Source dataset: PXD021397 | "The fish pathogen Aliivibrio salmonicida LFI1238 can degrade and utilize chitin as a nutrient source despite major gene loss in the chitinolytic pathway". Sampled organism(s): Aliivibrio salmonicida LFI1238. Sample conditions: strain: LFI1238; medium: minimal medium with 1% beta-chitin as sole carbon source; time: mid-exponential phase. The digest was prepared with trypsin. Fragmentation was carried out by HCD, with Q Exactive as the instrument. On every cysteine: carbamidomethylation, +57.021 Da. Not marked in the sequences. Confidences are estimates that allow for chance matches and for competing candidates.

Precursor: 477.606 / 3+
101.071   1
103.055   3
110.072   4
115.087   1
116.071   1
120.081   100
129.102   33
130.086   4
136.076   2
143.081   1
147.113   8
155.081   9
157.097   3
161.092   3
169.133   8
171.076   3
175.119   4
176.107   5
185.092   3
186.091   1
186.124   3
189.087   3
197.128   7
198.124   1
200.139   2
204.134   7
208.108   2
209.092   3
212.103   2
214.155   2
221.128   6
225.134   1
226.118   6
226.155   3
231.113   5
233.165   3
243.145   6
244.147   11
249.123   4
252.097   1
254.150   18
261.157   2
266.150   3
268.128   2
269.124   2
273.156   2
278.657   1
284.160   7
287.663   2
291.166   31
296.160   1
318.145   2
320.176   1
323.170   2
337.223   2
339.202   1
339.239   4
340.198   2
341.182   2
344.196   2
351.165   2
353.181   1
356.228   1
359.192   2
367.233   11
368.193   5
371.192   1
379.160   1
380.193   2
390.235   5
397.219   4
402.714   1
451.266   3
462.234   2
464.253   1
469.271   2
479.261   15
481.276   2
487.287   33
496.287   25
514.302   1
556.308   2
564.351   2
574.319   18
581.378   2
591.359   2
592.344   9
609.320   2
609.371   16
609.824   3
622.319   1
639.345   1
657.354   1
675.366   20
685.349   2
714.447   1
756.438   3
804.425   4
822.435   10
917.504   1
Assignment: KNPGVIFTSPVSGK, probability 99%
Modified residues: none
Calculated monoisotopic mass: 1429.7929 Da
Intensity explained: 86%
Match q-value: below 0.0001
Protein match: Na(+)-translocating NADH-quinone reductase subunit A (nqrA, B6EIC3)
Species: Aliivibrio salmonicida
Precursor neutral mass: 1429.796 Da
Peaks accounted for:
y1: 147.113
y2: 204.134
y3: 291.166
y4: 390.235
y5: 487.287
y5(2+): 244.147
y6: 574.319
y6(2+): 287.663
y7: 675.366
y8: 822.435
b2: 243.145
b3: 340.198
b4: 397.219
b5: 496.287
b6: 609.371
b7: 756.438
y1-H2O: 129.102
y1-NH3: 130.086
y2-H2O: 186.124
y3-H2O: 273.156
y6-H2O: 556.308
y6-H2O(2+): 278.657
y7-H2O: 657.354
y8-H2O: 804.425
y8-H2O(2+): 402.714
y9-H2O: 917.504
b2-H2O: 225.134
b2-NH3: 226.118
b3-NH3: 323.170
b4-NH3: 380.193
b5-NH3: 479.261
b6-H2O: 591.359
b6-NH3: 592.344
b9-NH3(2+): 464.253
a6: 581.378
int PG: 155.081
int GV: 157.097
int TS-CO: 161.092
int PV-CO: 169.133
int TS-H2O: 171.076
int SP: 185.092
int TS: 189.087
int PV: 197.128
int NP: 212.103
int FT-CO: 221.128
int FT-H2O: 231.113
int IF-CO: 233.165
int FT: 249.123
int PGV: 254.150
int IF: 261.157
int SPV-H2O: 266.150
int NPG: 269.124
int SPV: 284.160
int PVSG: 341.182
int PGVI: 367.233
int NPGV: 368.193
int SPVS: 371.192
int PGVIF: 514.302
Imm-F: 120.081